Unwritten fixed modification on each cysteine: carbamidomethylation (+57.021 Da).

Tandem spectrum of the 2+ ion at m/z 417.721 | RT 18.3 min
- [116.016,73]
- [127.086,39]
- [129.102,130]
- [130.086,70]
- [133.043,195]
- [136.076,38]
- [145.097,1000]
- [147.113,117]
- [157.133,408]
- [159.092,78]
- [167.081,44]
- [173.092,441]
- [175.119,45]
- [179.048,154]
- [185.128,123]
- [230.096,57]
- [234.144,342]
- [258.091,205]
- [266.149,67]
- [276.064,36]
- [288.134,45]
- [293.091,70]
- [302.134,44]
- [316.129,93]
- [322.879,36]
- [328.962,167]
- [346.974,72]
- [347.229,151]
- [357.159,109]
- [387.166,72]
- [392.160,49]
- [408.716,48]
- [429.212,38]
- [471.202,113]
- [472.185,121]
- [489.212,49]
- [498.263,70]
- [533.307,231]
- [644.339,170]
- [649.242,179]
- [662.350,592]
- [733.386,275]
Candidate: TAQ(+0.98)WLSK
Probability: 99%
Bonds covered: 6 of 6
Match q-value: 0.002
Annotation: {"147.113": "y1", "234.144": "y2", "347.229": "y3", "533.307": "y4", "662.350": "y5", "733.386": "y6", "173.092": "b2", "302.134": "b3", "129.102": "y1-H2O", "130.086": "y1-NH3", "644.339": "y5-H2O", "145.097": "a2", "408.716": "p-H2O²⁺", "288.134": "int. Q(+0.98)W-CO", "316.129": "int. Q(+0.98)W", "387.166": "int. AQ(+0.98)W", "429.212": "int. Q(+0.98)WL", "159.092": "immonium W"}

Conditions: Sample conditions: material: biological traces on historical clothing; extract: SDS-PAGE single band, trypsin digest. Protease for the digest: trypsin. Instrument | Orbitrap Astral.